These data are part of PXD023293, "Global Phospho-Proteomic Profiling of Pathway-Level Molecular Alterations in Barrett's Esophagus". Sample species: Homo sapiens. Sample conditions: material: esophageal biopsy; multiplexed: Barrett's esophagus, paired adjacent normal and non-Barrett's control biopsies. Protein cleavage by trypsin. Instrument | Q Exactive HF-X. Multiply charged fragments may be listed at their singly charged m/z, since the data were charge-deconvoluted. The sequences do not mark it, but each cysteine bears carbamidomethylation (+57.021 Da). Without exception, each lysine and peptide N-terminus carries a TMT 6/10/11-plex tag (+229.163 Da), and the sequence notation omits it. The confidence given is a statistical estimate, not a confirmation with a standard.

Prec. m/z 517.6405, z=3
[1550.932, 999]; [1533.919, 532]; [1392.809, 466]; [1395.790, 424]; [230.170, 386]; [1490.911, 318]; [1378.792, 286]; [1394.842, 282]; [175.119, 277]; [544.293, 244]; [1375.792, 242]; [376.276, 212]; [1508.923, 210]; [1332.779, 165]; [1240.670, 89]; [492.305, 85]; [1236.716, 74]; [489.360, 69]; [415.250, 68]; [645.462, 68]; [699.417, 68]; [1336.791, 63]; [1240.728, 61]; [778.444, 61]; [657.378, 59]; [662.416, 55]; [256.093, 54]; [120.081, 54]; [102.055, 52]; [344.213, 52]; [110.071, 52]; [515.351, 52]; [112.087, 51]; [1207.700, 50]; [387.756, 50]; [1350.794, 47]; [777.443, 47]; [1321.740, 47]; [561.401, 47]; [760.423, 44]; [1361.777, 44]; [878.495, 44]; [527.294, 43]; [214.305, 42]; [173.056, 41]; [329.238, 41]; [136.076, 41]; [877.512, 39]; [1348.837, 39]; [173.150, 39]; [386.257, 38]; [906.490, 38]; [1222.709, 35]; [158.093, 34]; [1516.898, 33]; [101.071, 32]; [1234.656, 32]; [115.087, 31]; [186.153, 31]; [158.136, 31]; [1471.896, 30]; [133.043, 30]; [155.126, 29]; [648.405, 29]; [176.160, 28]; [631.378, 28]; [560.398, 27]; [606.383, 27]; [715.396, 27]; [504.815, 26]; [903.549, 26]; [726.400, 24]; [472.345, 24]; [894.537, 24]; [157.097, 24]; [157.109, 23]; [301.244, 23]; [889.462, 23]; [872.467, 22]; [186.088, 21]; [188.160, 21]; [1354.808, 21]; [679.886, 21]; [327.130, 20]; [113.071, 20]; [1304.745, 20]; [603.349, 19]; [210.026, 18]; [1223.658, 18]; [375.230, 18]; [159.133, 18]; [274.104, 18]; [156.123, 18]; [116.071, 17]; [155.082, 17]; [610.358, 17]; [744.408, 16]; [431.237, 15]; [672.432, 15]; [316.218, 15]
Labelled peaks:
m/z 101.071: imm. Q
m/z 102.055: imm. E
m/z 112.087: imm. R-NH3
m/z 120.081: imm. F
m/z 157.109: y(1)-H2O
m/z 158.093: y(1)-NH3
m/z 175.119: y(1)
m/z 230.170: whole tag
m/z 316.218: a(1)
m/z 344.213: b(1)
m/z 415.250: b(2)
m/z 515.351: y(2)-NH3
m/z 544.293: b(3)
m/z 657.378: b(4)
m/z 662.416: y(3)-NH3
m/z 726.400: b(5)-H2O
m/z 744.408: b(5)
m/z 872.467: b(6)
m/z 877.512: y(5)-NH3
m/z 894.537: y(5)
m/z 1207.700: y(8)
First choice: NAEISQFKR
Confidence in the match: highly likely, 90%
Modifications: only the fixed ones | Elemental formula: C63[13C]8H117N17[15N]2O19 | Error: +0.9 ppm | Matched intensity: 20% | Protein: Guanylate-binding protein 6 (GBP6, Q6ZN66) | Organism: Homo sapiens | Observed mass: 1549.900 Da | Specificity: one end was not made by the enzyme